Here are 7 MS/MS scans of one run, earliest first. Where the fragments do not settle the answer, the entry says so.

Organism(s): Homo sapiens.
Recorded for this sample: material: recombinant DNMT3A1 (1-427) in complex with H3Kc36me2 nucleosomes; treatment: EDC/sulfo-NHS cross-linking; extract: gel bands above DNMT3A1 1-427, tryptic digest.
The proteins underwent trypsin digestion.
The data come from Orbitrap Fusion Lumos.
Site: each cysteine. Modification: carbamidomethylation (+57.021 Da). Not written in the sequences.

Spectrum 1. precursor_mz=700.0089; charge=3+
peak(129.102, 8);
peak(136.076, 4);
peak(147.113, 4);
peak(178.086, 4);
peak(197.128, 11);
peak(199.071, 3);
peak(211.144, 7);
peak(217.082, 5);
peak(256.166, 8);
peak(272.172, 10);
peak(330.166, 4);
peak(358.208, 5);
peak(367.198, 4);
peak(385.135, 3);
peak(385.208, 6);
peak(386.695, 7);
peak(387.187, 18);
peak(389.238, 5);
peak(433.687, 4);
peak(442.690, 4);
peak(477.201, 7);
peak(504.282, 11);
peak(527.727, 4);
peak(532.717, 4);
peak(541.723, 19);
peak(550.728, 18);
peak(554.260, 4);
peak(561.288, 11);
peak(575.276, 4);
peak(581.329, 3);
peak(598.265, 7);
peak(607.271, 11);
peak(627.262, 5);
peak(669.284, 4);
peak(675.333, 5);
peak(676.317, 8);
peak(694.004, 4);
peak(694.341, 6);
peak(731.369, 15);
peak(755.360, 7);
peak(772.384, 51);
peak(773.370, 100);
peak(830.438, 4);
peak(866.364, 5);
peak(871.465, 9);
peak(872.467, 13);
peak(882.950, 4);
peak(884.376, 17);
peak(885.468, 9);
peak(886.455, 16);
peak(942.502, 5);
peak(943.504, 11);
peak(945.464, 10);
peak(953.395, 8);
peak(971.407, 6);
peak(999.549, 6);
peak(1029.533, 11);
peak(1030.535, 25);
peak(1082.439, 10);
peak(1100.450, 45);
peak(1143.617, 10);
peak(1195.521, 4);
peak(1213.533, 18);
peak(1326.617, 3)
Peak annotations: 147.11 y1, 575.28 y6, 731.37 y8, 830.44 y9, 945.46 y10, 129.10 y1-H2O, 178.09 a1, 694.00 precursor-H2O+++, 136.08 imm(Y), 694.34 precursor-H2O+++ isotope
Assignment: [+42.0106]-YENGKYDIKDVGVDNAGAK
Confidence in the match: 0.15
Could also be: YENGK[+42.0106]YDIKDVGVDNAGAK 0.15; YENGKYDIK[+42.0106]DVGVDNAGAK 0.10
The peaks do not settle the modification site.

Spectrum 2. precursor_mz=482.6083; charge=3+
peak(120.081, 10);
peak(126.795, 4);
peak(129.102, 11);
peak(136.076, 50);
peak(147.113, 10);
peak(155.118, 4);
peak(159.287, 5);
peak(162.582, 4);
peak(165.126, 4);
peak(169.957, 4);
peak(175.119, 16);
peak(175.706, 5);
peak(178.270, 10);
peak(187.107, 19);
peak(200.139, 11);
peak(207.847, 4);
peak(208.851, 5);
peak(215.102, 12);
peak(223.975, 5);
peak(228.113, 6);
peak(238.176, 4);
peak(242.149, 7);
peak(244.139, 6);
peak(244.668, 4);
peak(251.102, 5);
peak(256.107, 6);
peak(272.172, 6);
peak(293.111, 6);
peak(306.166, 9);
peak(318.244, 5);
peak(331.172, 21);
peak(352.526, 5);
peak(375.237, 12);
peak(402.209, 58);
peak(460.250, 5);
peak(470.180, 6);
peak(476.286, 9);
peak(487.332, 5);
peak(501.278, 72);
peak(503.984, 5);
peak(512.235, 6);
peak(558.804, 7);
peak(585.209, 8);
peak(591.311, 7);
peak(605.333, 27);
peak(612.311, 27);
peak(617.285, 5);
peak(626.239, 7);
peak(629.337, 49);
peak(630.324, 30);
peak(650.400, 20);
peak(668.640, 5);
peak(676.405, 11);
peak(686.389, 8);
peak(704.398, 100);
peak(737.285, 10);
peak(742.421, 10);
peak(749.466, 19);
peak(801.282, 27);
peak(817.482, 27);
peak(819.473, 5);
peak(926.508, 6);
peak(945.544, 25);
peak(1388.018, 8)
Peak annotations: 175.12 y1, 244.14 y2, 331.17 y3, 402.21 y4, 501.28 y5, 629.34 y6, 742.42 y7, 200.14 b2, 476.29 b4, 605.33 b5, 704.40 b6, 817.48 b7, 945.54 b8, 612.31 y6-NH3, 306.17 y6-H2O++, 686.39 b6-H2O, 676.41 a6, 242.15 LQ internal, 293.11 YE internal, 136.08 imm(Y)
Assignment: KAIYEVLQVASS[-18.0106]R
Confidence in the match: 0.75
Could also be: KAIYEVLQVAS[-18.0106]SR 0.10
The peaks do not settle the modification site.

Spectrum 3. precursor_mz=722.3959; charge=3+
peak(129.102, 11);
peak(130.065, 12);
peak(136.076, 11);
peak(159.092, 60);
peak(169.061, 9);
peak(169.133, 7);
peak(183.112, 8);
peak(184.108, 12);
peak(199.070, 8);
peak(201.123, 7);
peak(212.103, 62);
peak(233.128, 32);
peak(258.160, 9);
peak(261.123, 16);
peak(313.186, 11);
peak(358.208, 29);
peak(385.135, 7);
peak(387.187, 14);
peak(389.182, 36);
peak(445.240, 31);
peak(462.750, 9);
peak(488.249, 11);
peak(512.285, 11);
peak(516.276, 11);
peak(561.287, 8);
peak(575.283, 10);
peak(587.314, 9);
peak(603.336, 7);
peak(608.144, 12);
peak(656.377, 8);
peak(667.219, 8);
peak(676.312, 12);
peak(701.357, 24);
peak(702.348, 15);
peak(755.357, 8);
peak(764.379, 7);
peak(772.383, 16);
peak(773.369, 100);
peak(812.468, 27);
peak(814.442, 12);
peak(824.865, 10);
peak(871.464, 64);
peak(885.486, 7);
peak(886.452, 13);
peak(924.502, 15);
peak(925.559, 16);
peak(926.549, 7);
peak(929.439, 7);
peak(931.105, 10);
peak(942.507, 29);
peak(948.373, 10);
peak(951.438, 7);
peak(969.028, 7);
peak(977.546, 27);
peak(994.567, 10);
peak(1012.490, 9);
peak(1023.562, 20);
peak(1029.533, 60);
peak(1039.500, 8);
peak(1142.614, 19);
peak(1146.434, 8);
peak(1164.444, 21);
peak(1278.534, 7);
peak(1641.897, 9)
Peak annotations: 358.21 y3, 445.24 y4, 516.28 y5, 587.31 y6, 701.36 y7, 814.44 y8, 871.46 y9, 942.51 y10, 1029.53 y11, 1142.61 y12, 1641.90 y17, 977.55 y20++, 212.10 b2, 924.50 b9, 462.75 b9++, 1023.56 b10, 512.29 b10++, 129.10 y1-H2O, 969.03 y20-NH3++, 184.11 a2, 183.11 LS-H2O internal, 201.12 LS internal, 313.19 PSK internal, 656.38 PSKPFV internal
Assignment: [+26.0157]-GQPSKPFVGVLSAGINAASPNK
Confidence in the match: 0.85
Could also be: -

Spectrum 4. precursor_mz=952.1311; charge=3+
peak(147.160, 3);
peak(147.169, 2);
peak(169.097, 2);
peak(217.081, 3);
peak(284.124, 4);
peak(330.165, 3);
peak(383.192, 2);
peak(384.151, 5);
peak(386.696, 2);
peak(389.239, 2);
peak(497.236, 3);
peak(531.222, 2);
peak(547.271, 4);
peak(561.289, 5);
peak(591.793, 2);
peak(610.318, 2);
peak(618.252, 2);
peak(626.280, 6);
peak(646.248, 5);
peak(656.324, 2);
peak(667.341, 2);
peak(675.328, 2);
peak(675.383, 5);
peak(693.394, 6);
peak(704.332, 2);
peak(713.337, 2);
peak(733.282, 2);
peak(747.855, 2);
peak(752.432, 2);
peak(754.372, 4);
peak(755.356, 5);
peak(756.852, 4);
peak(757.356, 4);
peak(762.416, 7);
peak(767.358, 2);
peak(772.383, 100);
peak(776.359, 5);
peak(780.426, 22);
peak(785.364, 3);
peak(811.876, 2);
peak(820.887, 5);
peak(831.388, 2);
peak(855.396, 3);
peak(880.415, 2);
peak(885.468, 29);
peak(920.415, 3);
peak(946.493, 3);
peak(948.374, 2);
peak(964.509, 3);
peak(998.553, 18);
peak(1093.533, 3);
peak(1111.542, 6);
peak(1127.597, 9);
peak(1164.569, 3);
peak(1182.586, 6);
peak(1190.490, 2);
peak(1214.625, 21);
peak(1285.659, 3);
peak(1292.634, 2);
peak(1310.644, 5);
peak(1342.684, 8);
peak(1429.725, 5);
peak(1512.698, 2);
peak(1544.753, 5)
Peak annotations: 389.24 y3, 561.29 y5, 675.33 y6, 772.38 y7, 386.70 y7++, 885.47 y8, 998.55 y9, 1127.60 y10, 1214.63 y11, 1285.66 y12, 1342.68 y13, 1429.73 y14, 1544.75 y15, 284.12 b3, 383.19 b4, 693.39 b7, 780.43 b8, 964.51 b10, 1111.54 b11, 1182.59 b12, 591.79 b12++, 1310.64 b13, 713.34 b14++, 1512.70 b15, 756.85 b15++, 785.36 b16++, 820.89 b17++, 754.37 y7-H2O, 755.36 y7-NH3, 675.38 b7-H2O, 762.42 b8-H2O, 946.49 b10-H2O, 1093.53 b11-H2O, 547.27 b11-H2O++, 1164.57 b12-H2O, 1292.63 b13-H2O, 704.33 b14-H2O++, 747.86 b15-H2O++, 776.36 b16-H2O++, 811.88 b17-H2O++, 855.40 b18-H2O++, 920.42 b19-NH3++, 752.43 a8, 169.10 PA internal, 217.08 SE internal, 330.17 SEL internal, 384.15 PNGD internal, 497.24 PNGDL internal, 531.22 PSM[+15.9949]AQ internal, 626.28 PNGDLE internal, 646.25 PSM[+15.9949]AQD internal, 757.36 b15++ isotope
Assignment: DPAVIS[-18.0106]KSPSM[+15.9949]AQDSGASELLPNGDLEK
Confidence in the match: 0.80
Could also be: DPAVISKS[-18.0106]PSM[+15.9949]AQDSGASELLPNGDLEK 0.05
The peaks do not settle the modification site.

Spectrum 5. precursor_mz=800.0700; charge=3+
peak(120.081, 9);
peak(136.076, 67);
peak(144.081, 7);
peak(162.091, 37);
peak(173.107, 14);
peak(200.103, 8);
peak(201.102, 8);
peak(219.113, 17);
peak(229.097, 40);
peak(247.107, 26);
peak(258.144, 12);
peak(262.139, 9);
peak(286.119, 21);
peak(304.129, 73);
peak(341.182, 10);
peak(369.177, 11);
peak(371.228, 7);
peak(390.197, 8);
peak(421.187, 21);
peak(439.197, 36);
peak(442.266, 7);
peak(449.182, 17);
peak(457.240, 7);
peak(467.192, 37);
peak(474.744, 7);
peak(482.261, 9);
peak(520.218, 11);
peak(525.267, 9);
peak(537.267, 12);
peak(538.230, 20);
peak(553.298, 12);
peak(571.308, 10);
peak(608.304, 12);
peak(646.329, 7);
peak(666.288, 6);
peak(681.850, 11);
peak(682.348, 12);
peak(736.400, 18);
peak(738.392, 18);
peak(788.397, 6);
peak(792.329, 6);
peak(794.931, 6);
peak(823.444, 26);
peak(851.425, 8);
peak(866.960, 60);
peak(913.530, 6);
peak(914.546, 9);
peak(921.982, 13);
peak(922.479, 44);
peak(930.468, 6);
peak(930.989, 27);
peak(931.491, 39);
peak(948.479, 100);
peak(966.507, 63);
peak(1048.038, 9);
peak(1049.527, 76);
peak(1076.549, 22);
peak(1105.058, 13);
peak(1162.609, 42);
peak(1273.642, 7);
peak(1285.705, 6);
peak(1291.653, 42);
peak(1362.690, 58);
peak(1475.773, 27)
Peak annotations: 262.14 y2, 390.20 y3, 537.27 y4, 608.30 y5, 736.40 y6, 851.43 y7, 948.48 y8, 474.74 y8++, 1049.53 y9, 525.27 y9++, 1162.61 y10, 1291.65 y11, 646.33 y11++, 1362.69 y12, 681.85 y12++, 1475.77 y13, 738.39 y13++, 794.93 y14++, 823.44 y15++, 866.96 y16++, 930.99 y17++, 966.51 y18++, 1048.04 y19++, 1076.55 y20++, 1105.06 y21++, 247.11 b2, 304.13 b3, 467.19 b4, 538.23 b5, 666.29 b6, 930.47 y8-H2O, 1273.64 y11-H2O, 921.98 y17-H2O++, 229.10 b2-H2O, 286.12 b3-H2O, 449.18 b4-H2O, 520.22 b5-H2O, 792.33 b8-H2O, 162.09 a1, 219.11 a2, 439.20 a4, 200.10 AQ internal, 258.14 SGL internal, 341.18 PDK internal, 371.23 SGLL internal, 120.08 imm(F), 136.08 imm(Y), 682.35 y12++ isotope, 931.49 y17++ isotope
Assignment: [+42.0106]-FGGYAQSGLLAEITPDKAFQDK
Confidence in the match: 0.70
Could also be: -

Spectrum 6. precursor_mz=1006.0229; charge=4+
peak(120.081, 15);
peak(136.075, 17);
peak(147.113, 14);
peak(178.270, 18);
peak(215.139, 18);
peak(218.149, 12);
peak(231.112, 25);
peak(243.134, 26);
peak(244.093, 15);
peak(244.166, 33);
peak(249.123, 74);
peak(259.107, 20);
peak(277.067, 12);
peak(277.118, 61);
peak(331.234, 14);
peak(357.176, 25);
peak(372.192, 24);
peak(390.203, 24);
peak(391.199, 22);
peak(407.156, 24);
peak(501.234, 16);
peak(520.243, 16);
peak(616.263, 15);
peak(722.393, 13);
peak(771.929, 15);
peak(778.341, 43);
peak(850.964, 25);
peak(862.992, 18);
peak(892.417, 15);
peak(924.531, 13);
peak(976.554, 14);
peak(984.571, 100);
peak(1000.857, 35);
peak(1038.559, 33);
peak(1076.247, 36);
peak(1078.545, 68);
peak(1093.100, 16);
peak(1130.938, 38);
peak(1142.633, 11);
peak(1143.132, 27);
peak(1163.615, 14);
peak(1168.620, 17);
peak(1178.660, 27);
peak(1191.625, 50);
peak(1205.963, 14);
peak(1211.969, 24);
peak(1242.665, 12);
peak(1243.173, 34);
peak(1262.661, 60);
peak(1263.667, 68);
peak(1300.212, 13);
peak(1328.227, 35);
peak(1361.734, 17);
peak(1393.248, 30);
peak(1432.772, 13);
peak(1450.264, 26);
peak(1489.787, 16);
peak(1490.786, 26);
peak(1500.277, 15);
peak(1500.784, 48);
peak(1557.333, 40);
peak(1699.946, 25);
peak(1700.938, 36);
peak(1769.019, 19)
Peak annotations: 147.11 y1, 218.15 y2, 331.23 y3, 1078.55 y9, 1191.63 y10, 1262.66 y11, 1361.73 y12, 1432.77 y13, 1489.79 y14, 1699.95 y16, 1093.10 y20++, 1142.63 y21++, 1242.67 y23++, 1500.28 y28++, 277.12 b2, 390.20 b3, 259.11 b2-H2O, 372.19 b3-H2O, 501.23 b4-H2O, 616.26 b5-NH3, 778.34 b6-H2O, 892.42 b7-NH3, 249.12 a2, 357.18 LEN internal, 391.20 NYL internal, 407.16 ENY internal, 520.24 LENY internal, 120.08 imm(F), 136.08 imm(Y), 1143.13 y21++ isotope, 1243.17 y23++ isotope, 1263.67 y11 isotope, 1490.79 y14 isotope, 1500.78 y28++ isotope, 1700.94 y16 isotope
Assignment: EFLENYLLTDEGLEAVNKDKPLGAVALKSYEEE[-18.0106]LAK
Confidence in the match: 0.10
Could also be: EFLENYLLTDEGLEAVNKDKPLGAVALKSYE[-18.0106]EELAK 0.10; EFLENYLLTDEGLEAVNKDKPLGAVALKSYEE[-18.0106]ELAK 0.10; EFLENYLLTDEGLEAVNKDKPLGAVALKS[-18.0106]YEEELAK 0.10
The peaks do not settle the modification site.

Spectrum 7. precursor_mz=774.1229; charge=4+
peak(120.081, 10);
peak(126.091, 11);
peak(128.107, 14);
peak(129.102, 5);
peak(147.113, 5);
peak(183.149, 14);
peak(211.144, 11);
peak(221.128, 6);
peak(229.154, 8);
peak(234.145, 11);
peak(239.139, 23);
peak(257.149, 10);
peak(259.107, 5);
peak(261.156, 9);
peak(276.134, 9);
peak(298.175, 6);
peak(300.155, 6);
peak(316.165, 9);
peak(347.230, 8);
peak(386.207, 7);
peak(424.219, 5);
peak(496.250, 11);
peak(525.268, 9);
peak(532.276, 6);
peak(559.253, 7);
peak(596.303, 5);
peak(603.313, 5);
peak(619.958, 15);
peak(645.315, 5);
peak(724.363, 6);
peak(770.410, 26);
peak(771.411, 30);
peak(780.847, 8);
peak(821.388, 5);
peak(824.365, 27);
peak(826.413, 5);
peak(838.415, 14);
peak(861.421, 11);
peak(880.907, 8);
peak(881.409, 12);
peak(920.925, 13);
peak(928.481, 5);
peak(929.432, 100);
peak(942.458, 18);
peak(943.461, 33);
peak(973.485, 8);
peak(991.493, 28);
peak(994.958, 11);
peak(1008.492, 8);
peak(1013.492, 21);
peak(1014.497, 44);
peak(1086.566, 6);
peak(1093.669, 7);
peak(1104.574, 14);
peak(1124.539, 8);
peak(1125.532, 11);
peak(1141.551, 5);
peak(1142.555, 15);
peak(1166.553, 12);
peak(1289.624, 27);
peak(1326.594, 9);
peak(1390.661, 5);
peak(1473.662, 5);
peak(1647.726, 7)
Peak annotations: 147.11 y1, 261.16 y2, 424.22 y3, 525.27 y4, 596.30 y5, 724.36 y6, 861.42 y7, 1008.49 y8, 1166.55 y10, 1326.59 y11, 1473.66 y12, 780.85 y13++, 1647.73 y14, 824.37 y14++, 880.91 y15++, 929.43 y16++, 619.96 y16+++, 994.96 y17++, 821.39 b7, 991.49 b8, 496.25 b8++, 1104.57 b9, 129.10 y1-H2O, 920.93 y16-NH3++, 316.17 b3-H2O, 973.49 b8-H2O, 1086.57 b9-H2O, 183.15 PL-CO internal, 211.14 PL internal, 298.18 PLS internal, 300.16 EK[+42.0106] internal, 532.28 PLSSF internal, 559.25 CVEK[+42.0106] internal, 120.08 imm(F), 126.09 imm(K(ac)-NH3), 881.41 y15++ isotope
Assignment: FSVVCVEK[+42.0106]LMPLSSFCSAFHQATYNK via the M+1 peak
Confidence in the match: 0.95
Could also be: -